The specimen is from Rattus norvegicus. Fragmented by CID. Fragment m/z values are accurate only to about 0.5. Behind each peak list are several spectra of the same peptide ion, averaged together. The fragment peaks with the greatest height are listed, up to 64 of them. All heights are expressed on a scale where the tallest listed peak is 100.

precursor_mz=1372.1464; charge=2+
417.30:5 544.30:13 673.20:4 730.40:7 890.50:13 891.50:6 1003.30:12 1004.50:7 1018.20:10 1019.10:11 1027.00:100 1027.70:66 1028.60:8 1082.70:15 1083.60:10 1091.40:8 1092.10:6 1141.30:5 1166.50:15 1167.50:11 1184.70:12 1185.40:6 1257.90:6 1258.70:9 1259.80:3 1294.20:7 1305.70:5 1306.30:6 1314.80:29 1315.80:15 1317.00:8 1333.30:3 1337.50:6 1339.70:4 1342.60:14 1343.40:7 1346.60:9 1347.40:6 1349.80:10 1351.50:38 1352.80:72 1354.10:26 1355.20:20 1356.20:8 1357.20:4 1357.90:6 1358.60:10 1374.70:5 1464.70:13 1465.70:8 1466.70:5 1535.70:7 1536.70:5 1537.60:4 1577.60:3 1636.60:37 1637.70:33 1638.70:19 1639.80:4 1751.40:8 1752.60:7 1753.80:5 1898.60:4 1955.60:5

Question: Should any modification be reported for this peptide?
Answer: Yes. Modification list: carbamidomethylation on C18.

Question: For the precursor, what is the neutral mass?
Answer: Using (m/z − 1.00728) × 2, the mass is 2742.278 Da.

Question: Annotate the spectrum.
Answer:
y18++	1027.00
y11	1351.50
y14	1636.60
y14 iso1	1637.70
y23++	1314.80
y19-H2O++	1082.70
y9	1166.50
y12	1464.70
y4 or b5-H2O	544.30
y7	890.50
y21++	1184.70
y8	1003.30
y9 iso1	1167.50
y18-H2O++	1018.20
y12 iso1	1465.70
y19++	1091.40
y6	730.40
y13	1535.70
y7 iso1	891.50
y23-H2O++	1305.70
y13 iso1	1536.70
y20++	1141.30
b13-H2O	1374.70
b6-H2O	673.20
b15	1577.60

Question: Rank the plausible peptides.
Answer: DIFSVEPGFDTALGQYLC[Carbamidomethyl]SVTMHR
Confidence: 0.99

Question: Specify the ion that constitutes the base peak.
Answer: The peak at m/z 1027.00 is y18++: the last 18 residues (PGFDTALGQYLCSVTMHR), charge 2+.

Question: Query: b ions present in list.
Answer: b15.